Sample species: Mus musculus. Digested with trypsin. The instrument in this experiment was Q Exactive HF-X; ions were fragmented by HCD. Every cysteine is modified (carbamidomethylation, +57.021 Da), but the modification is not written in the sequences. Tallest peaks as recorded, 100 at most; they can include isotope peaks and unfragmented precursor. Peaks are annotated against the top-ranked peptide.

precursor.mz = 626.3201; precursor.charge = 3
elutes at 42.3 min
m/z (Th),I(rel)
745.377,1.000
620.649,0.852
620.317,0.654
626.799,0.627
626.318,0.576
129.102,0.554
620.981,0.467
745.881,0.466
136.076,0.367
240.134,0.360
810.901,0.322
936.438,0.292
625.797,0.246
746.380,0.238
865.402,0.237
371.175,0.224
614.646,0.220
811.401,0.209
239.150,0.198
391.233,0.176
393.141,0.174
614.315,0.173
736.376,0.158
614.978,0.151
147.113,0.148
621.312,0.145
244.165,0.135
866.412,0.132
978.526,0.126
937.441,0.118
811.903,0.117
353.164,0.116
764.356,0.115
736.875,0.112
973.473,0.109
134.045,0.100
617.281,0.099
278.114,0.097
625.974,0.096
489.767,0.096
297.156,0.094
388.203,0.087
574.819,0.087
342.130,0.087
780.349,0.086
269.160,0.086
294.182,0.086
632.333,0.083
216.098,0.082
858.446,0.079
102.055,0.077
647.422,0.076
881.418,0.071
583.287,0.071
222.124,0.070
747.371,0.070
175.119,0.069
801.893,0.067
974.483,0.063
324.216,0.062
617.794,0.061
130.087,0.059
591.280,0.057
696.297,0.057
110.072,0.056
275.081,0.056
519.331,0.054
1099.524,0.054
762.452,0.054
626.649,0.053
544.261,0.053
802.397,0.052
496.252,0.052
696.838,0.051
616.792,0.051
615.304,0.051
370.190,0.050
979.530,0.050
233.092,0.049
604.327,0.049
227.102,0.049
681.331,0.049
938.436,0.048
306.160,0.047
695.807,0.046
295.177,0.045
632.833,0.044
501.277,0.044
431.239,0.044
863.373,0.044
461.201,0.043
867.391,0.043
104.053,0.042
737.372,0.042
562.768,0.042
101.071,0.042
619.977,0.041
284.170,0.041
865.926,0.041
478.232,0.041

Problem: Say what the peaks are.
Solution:
147.113 y1 +K
294.182 y2 +F
391.233 y3 +P
519.331 y4 +K
647.422 y5 +K
324.216 y5^2+
762.452 y6 +D
978.526 y8 +SE
489.767 y8^2+
574.819 y10^2+ +GL
632.333 y11^2+ +D
745.377 y13^2+ +PE
810.901 y14^2+ +M
388.203 b3 +QKM
865.926 b15^2+
129.102 y1-H2O
130.087 y1-NH3
736.376 y13-H2O^2+
801.893 y14-H2O^2+
239.150 b2-H2O
240.134 b2-NH3
370.190 b3-H2O
371.175 b3-NH3
881.418 b8-H2O
101.071 a1
620.317 p-H2O^3+
620.649 p-NH3^3+
626.318 p^3+
227.102 internal-PE
342.130 internal-PED
102.055 immonium E
104.053 immonium M
620.981 p-NH3^3+ iso1
621.312 p-NH3^3+ iso2
626.649 p^3+ iso1
632.833 y11^2+ iso1
736.875 y13-H2O^2+ iso1
737.372 y13-H2O^2+ iso2
745.881 y13^2+ iso1
746.380 y13^2+ iso2
802.397 y14-H2O^2+ iso1
811.401 y14^2+ iso1
811.903 y14^2+ iso2
979.530 y8 iso1

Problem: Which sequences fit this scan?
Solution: QKMPEDGLSEDKKPFK
ID confidence: 99%
Next best: nothing close

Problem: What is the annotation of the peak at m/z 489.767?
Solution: The peak at m/z 489.767 comes from y8^2+, that is, the last 8 residues (SEDKKPFK), charge 2+.

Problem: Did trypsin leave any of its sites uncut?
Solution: 2, C-terminal to K2 and K12.

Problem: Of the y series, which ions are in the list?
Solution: y1, y2, y3, y4, y5, y6, y8, y10, y11, y13 and y14.

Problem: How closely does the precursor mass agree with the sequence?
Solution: From the calculated m/z, 626.3206, an error of -0.8 ppm follows.